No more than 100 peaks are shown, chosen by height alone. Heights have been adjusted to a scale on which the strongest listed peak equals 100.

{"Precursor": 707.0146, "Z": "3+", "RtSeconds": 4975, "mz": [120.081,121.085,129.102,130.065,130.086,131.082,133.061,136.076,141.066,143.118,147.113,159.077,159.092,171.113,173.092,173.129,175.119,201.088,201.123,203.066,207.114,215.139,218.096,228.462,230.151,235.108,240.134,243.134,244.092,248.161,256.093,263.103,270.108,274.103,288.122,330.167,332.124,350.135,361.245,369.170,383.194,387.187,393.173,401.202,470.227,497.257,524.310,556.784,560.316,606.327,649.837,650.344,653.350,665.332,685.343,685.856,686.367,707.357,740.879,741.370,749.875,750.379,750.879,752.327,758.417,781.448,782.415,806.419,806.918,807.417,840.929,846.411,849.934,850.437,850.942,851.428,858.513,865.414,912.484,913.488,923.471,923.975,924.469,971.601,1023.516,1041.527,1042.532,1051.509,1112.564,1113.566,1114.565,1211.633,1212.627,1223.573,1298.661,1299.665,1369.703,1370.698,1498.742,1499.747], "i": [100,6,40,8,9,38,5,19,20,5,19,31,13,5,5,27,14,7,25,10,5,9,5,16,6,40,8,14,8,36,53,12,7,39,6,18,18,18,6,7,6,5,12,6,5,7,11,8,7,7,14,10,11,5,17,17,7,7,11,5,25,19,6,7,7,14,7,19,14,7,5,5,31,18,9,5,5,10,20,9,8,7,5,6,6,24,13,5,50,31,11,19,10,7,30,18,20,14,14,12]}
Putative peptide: ASDFSLEASVAEMKEYITK, very high
Modifications: none
Theoretical neutral mass: 2118.0191 Da
Precursor error: +1.4 ppm
Matched intensity: 83%
Protein: Kinetochore-associated protein DSN1 homolog (DSN1, Q9H410)
Residues: 199-217
Taxon: Homo sapiens
Observed mass: 2118.022 Da
Order not fixed by the main ion series: A1-S2
Annotated peaks:
imm F 120.081
imm F 13C 121.085
y1-H2O 129.102
y1-NH3 130.086
a2 131.082
imm Y 136.076
b2-H2O 141.066
int. VA-CO 143.118
y1 147.113
b2 159.077
int. VA 171.113
int. EA-CO 173.092
int. SL-CO 173.129
int. EA 201.088
int. SL 201.123
int. SD 203.066
int. FS-CO 207.114
int. IT 215.139
y2-H2O 230.151
int. FS 235.108
int. LE 243.134
y2 248.161
b3-H2O 256.093
int. DF 263.103
b3 274.103
int. SLE 330.167
int. SDF-H2O 332.124
int. SDF 350.135
y3 361.245
int. EASV 387.187
int. SLEA 401.202
y4 524.310
y9++ 556.784
y10++ 606.327
y11++ 649.837
y11++ 13C 650.344
y5 653.350
y13-H2O++ 740.879
y13-NH3++ 741.370
y13++ 749.875
y13++ 13C 750.379
y13++ 13C2 750.879
y6 781.448
y14++ 806.419
y14++ 13C 806.918
y14++ 13C2 807.417
y15-H2O++ 840.929
y15++ 849.934
y15++ 13C 850.437
y15++ 13C2 850.942
y7 912.484
y7 13C 913.488
y16++ 923.471
y16++ 13C 923.975
y16++ 13C2 924.469
y8-H2O 1023.516
y8 1041.527
y8 13C 1042.532
y9 1112.564
y9 13C 1113.566
y9 13C2 1114.565
y10 1211.633
y10 13C 1212.627
y11 1298.661
y11 13C 1299.665
y12 1369.703
y12 13C 1370.698
y13 1498.742
y13 13C 1499.747

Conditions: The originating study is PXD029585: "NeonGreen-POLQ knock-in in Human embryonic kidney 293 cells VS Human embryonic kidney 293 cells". Sample organism: Homo sapiens. Sample conditions: strain: HEK-293T; material: nuclear extract; extract: mNeonGreen-Trap immunoprecipitation. Peptides were produced with trypsin as the protease. The mass spectrometer used was Orbitrap Exploris 480, with HCD as the fragmentation method.